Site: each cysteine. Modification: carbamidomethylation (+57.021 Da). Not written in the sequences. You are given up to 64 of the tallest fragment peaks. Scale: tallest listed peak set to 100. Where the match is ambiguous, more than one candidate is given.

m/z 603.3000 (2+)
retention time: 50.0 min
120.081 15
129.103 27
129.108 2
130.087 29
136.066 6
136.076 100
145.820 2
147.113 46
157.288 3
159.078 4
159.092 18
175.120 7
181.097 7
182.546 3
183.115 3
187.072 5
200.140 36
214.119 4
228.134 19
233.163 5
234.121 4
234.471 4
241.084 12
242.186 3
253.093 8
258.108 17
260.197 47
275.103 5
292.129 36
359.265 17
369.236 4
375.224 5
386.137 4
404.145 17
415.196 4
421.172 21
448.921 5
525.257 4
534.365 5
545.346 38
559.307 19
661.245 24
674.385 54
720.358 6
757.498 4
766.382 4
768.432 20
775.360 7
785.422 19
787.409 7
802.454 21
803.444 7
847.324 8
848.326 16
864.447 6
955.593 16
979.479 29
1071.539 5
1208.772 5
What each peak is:
y1 +K	147.113
y2 +I	260.197
y3 +V	359.265
y4 +W	545.346
y5 +E	674.385
y6 +Q	802.454
b2 +[-17.0265]-QE	241.084
b3 +Y	404.145
b5 +QE	661.245
b6 +W	847.324
y1-H2O	129.103
y1-NH3	130.087
y2-H2O	242.186
y6-NH3	785.422
b3-H2O	386.137
int QE	258.108
int YQ	292.129
int EWV	415.196
int EYQ	421.172
imm. Y	136.076
imm. W	159.092
Top hit: [-17.0265]-QEYQEWVIK, 90%
Molecular formula: C57H80N12O17; Theoretical neutral mass: 1204.5764 Da; Precursor mass error: +7.5 ppm; Intensity explained: 64%

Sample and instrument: Derived from Homo sapiens. The proteins had been digested by trypsin. The technique used to fragment the peptides was HCD.